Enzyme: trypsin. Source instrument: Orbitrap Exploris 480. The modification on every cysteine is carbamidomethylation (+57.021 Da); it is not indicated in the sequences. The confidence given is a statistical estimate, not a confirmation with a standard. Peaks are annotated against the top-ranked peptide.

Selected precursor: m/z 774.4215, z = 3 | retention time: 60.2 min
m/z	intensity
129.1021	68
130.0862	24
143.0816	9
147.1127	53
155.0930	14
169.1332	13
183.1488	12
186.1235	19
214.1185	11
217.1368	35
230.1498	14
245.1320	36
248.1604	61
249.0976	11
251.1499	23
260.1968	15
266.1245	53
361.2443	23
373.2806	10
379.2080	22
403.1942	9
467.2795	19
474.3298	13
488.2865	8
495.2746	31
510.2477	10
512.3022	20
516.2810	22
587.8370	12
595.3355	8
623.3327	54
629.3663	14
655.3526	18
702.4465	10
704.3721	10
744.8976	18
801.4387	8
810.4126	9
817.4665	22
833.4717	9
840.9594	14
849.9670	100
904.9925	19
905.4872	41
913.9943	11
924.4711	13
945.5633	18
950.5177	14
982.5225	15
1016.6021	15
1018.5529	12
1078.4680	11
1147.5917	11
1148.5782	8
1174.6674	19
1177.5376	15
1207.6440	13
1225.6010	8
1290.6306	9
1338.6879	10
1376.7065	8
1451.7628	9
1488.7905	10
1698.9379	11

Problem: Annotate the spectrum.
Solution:
mz,ion
147.1127,y1
248.1604,y2
361.2443,y3
474.3298,y4
702.4465,y6
817.4665,y7
945.5633,y8
1016.6021,y9
1174.6674,y11
587.8370,y11++
1488.7905,y15
744.8976,y15++
801.4387,y16++
1698.9379,y17
849.9670,y17++
913.9943,y18++
982.5225,y19++
655.3526,y19+++
245.1320,b2
495.2746,b4
623.3327,b5
833.4717,b7
1018.5529,b10
1147.5917,b11
1376.7065,b14
810.4126,b16++
924.4711,b18++
129.1021,y1-H2O
130.0862,y1-NH3
230.1498,y2-H2O
840.9594,y17-H2O++
904.9925,y18-H2O++
905.4872,y18-NH3++
217.1368,a2
467.2795,a4
595.3355,a5
251.1499,IH internal
266.1245,HQ internal
379.2080,IHQ internal
510.2477,MIHQ internal

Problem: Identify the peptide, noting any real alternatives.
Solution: IMIHQPLGGAEGTAKDVEILTK, probability 0.99